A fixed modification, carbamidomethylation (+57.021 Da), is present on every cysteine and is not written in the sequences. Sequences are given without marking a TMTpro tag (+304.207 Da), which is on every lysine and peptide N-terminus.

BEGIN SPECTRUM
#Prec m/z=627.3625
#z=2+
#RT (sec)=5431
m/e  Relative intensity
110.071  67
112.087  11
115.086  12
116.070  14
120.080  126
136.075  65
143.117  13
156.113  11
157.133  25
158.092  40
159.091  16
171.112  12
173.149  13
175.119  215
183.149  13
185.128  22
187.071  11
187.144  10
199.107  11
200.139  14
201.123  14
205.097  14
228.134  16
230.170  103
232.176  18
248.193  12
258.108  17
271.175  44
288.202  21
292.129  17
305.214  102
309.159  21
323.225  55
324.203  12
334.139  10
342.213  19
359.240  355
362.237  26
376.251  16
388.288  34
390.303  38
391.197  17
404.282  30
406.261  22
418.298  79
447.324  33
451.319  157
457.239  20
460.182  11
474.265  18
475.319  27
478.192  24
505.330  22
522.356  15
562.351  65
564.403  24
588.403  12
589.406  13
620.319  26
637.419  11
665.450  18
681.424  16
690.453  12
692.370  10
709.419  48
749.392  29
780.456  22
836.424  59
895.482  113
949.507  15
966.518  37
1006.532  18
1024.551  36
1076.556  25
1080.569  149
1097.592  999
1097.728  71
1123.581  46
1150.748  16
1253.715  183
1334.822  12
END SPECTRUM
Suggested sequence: LSGFADALR, high, 99%
Mods: only the fixed ones; Formula: C50[13C]7H93N13[15N]2O16; Calculated mass: 1252.7100 Da; Species: Mus musculus; Residues the ladder does not order: none
Fragment ions: 175.12 [y1 +R], 288.20 [y2 +L], 359.24 [y3 +A], 474.27 [y4 +D], 692.37 [y6 +FA], 749.39 [y7 +G], 836.42 [y8 +S], 418.30 [b1 +L], 505.33 [b2 +S], 562.35 [b3 +G], 709.42 [b4 +F], 780.46 [b5 +A], 895.48 [b6 +D], 966.52 [b7 +A], 158.09 [y1-NH3], 271.18 [y2-NH3], 342.21 [y3-NH3], 457.24 [y4-NH3], 390.30 [a1], 681.42 [a4], 1253.72 [parent], 258.11 [int ADA], 292.13 [int SGF], 334.14 [int FAD], 112.09 [imm(R-NH3)], 120.08 [imm(F)], 305.21 [cleaved tag]

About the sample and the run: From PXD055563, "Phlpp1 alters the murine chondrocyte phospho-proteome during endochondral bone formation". Source organism: Mus musculus. Sample details: material: chondrocytes; extract: total protein (unenriched); fraction: 12. Protein digestion was performed with trypsin. Which instrument? Orbitrap Fusion Lumos.